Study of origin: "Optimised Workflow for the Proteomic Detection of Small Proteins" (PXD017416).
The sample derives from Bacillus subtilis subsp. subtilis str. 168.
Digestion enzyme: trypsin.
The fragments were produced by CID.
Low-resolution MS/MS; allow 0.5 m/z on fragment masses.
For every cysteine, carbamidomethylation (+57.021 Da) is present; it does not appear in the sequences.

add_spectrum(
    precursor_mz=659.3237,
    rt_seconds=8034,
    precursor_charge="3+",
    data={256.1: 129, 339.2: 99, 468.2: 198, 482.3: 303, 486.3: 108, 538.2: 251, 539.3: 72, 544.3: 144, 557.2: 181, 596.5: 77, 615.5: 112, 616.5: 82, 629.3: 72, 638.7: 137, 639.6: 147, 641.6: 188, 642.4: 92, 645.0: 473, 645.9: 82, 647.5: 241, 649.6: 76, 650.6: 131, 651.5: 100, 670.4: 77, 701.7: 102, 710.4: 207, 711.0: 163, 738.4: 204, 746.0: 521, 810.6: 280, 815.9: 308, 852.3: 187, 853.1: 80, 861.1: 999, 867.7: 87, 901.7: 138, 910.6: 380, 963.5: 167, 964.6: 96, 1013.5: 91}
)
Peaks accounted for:
861.1 → y15++
746.0 → y13++
910.6 → y16++
482.3 → y8++
810.6 → y14++
538.2 → y4
710.4 → y12++
738.4 → y6
468.2 → b4-H2O
557.2 → b5
963.5 → y8
256.1 → b2
486.3 → b4
339.2 → b3-H2O
964.6 → y8 isotope
1013.5 → b9
596.5 → y10++
670.4 → b6
Top hit: [+43.0058]-LVTEALDNNPQSIEDFK (prob. 80%)
Observed mass: 1974.949 Da